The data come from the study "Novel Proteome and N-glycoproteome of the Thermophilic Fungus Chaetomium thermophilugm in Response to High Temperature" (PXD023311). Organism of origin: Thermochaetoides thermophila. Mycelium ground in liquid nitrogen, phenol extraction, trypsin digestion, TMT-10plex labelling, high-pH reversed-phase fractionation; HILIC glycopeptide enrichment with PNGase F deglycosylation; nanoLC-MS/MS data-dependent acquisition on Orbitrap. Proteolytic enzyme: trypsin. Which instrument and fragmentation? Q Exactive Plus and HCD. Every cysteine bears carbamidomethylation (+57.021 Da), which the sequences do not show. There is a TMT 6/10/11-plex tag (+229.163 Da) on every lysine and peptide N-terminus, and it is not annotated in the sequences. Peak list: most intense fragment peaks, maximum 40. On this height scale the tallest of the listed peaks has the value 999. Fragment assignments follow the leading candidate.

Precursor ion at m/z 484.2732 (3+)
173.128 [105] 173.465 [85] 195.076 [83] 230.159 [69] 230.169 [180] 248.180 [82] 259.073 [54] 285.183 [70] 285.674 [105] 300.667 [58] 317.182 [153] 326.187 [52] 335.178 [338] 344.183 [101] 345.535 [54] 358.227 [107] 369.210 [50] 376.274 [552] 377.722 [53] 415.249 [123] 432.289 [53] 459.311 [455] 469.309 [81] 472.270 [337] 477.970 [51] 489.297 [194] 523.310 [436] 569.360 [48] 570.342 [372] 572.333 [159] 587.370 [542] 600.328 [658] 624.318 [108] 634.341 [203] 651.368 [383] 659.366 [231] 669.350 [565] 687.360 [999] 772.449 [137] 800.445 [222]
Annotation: y_1 (376.274), y_2 (523.310), y_3 (651.368), y_3++ (326.187), b_1 (358.227), b_2 (415.249), b_3 (472.270), b_4 (600.328), b_5 (687.360), b_6 (800.445), y_2-CH4SO (459.311), y_3-CH4SO (587.370), y_3-NH3 (634.341), b_5-H2O (669.350), a_4 (572.333), a_5 (659.366), a_6 (772.449), cleaved tag (230.169)
Sequence: QGGQSLQM(ox)K
Certainty: firm, 99%
Chemical formula: C55[13C]8H109N15[15N]2O19S | Monoisotopic mass: 1449.8015 Da | Precursor error: -2.6 ppm | Matched intensity: 73% | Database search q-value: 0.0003 | Protein match: Obg-like ATPase 1 (CTHT_0053310, G0SDX2) | Protein positions: 310-318 | Order not fixed by the main ion series: none